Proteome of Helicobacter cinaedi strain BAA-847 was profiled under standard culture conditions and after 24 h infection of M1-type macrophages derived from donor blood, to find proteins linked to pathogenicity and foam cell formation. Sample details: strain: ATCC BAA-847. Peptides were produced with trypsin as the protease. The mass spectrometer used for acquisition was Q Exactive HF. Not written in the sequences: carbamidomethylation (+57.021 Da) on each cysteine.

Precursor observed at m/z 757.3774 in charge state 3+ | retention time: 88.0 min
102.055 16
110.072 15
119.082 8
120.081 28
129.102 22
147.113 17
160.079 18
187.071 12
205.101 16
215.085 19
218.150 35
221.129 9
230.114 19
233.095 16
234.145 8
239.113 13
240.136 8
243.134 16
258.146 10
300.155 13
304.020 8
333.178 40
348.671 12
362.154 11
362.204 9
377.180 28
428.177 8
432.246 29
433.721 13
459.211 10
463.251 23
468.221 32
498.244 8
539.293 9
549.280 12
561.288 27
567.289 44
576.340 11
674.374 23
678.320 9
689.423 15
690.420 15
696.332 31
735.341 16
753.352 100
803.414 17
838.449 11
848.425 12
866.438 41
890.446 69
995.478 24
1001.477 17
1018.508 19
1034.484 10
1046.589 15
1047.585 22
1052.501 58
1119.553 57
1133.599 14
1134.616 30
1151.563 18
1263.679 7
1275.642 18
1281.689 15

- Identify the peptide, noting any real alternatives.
  HTSAAVEGLEGVTQSELEVDAK (0.99)

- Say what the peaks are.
  147.113 y1+
218.150 y2+
333.178 y3+
432.246 y4+
561.288 y5+
674.374 y6+
803.414 y7+
890.446 y8+
1018.508 y9+
1119.553 y10+
1275.642 y12+
239.113 b2+
468.221 b5+
567.289 b6+
696.332 b7+
348.671 b7++
753.352 b8+
377.180 b8++
866.438 b9+
433.721 b9++
995.478 b10+
498.244 b10++
1052.501 b11+
1151.563 b12+
129.102 y1-H2O+
1001.477 y9-NH3+
549.280 b6-H2O+
678.320 b7-H2O+
735.341 b8-H2O+
848.425 b9-H2O+
1034.484 b11-H2O+
539.293 a6+
187.071 internal EG
230.114 internal TQ
240.136 internal GVT-H2O
243.134 internal LE
258.146 internal GVT
300.155 internal AVE
459.211 internal SELE
102.055 E immonium
110.072 H immonium
Probable second peptide in the scan: MTFSGSNVLITGASK [z=2] - b2+ 233.095, y2+ 234.145, y4+ 362.204, y5+ 463.251, y7+ 689.423, y11+ 1046.589